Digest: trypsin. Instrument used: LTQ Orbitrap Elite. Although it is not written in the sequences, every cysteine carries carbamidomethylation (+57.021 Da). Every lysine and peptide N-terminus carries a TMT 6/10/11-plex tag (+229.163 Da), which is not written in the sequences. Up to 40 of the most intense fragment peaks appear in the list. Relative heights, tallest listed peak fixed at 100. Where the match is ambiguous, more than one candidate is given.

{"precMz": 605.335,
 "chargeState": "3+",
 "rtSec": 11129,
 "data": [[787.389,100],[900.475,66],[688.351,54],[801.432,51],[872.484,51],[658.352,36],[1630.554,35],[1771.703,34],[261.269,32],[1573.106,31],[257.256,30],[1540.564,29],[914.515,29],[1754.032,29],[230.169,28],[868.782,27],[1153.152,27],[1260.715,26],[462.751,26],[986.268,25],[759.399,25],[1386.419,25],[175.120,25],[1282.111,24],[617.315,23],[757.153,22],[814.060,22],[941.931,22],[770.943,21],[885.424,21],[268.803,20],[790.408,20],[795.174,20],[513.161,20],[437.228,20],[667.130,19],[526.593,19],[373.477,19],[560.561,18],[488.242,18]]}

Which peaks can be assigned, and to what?
y1 = 175.120, y5 = 617.315, y6 = 688.351, y7 = 801.432, y8 = 914.515, b4 = 658.352, b5 = 787.389, b6 = 900.475, a5 = 759.399, a6 = 872.484, whole tag = 230.169

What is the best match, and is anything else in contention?
1. AGWNELLIAAFSHR	almost certain, 99%

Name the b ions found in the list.
b4, b5 and b6.

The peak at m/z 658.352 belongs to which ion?
The peak at m/z 658.352 is the ion b4, which here means the first 4 residues (AGWN), charge 1+.

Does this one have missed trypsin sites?
No site was missed.

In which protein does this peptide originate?
Retinoid X receptor alpha (MGAL_10B092503, A0A8B6BRQ6), residues 282 to 295.